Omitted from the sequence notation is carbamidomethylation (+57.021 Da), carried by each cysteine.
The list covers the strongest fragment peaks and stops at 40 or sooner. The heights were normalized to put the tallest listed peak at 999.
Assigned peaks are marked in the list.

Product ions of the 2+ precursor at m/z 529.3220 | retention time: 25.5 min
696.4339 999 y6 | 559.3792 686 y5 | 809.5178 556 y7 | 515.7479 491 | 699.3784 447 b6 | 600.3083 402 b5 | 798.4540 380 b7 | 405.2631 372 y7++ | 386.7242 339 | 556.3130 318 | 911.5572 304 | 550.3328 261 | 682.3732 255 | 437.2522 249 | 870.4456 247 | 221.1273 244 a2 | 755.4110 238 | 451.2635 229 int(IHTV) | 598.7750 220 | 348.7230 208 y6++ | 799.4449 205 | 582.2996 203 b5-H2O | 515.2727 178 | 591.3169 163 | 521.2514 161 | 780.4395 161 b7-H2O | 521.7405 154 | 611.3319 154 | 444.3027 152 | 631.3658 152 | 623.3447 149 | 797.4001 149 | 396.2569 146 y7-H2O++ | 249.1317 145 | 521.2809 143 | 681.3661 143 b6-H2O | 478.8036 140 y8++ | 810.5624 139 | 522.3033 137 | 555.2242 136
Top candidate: TFIHTVVLK
ID confidence: 0.99
Theoretical neutral mass: 1056.6332 Da; Share of listed intensity explained: 50%; Bonds covered: 7 of 8; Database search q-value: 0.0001; Observed mass: 1056.629 Da

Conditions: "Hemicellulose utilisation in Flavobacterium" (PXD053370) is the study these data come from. This one is from Flavobacterium sp. F52. Sample details: strain: DSM2064 (UW101); material: whole cells; medium: minimal A medium with glucose. The peptides result from digestion with trypsin. The instrument in this experiment was Orbitrap Fusion.